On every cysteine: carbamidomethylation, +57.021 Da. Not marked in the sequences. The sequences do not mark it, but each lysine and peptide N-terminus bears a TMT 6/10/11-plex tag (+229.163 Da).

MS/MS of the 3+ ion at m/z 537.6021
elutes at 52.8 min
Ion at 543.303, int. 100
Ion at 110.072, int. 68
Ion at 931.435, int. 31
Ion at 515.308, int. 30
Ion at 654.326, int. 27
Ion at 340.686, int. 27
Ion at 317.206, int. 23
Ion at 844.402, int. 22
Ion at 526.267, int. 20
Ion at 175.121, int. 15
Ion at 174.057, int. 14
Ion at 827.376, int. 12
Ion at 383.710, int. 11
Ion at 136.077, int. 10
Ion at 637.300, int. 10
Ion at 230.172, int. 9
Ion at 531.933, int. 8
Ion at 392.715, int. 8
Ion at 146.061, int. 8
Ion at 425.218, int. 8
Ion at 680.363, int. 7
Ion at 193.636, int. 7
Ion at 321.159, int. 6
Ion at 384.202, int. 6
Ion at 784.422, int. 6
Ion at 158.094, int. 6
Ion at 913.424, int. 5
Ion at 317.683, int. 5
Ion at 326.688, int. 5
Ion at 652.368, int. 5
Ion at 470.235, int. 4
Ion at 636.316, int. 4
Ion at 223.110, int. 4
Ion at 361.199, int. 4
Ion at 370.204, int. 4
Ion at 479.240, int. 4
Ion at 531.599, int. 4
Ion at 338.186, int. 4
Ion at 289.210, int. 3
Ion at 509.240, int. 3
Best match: SPEHSW(kyn)QTSYR
Match confidence: fairly high
Formula: C67[13C]4H104N19[15N]O23
Theoretical neutral mass: 1609.7688 Da
Share of listed intensity explained: 83%
Bonds covered: 9 of 10
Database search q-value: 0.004
Protein's organism: Desulfitobacterium hafniense
Fragment matches:
Imm-H 110.07
Imm-Y 136.08
y1-NH3 158.09
y1 175.12
whole tag 230.17
a1 289.21
b1 317.21
y2-NH3 321.16
y2 338.19
b4++ 340.69
b5++ 384.20
y3 425.22
b6-H2O++ 470.24
b6++ 479.24
y4-NH3 509.24
a3 515.31
y4 526.27
p-H2O+++ 531.60
b3 543.30
y5-H2O 636.32
a4 652.37
y5 654.33
b4 680.36
y6-NH3 827.38
y6 844.40
y7-H2O 913.42
y7 931.44

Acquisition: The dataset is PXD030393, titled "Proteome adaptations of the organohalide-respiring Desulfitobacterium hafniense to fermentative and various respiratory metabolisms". The sample comes from Desulfitobacterium hafniense DCB-2. Digest: trypsin. The instrument was Orbitrap Fusion Lumos, and the fragmentation method was HCD.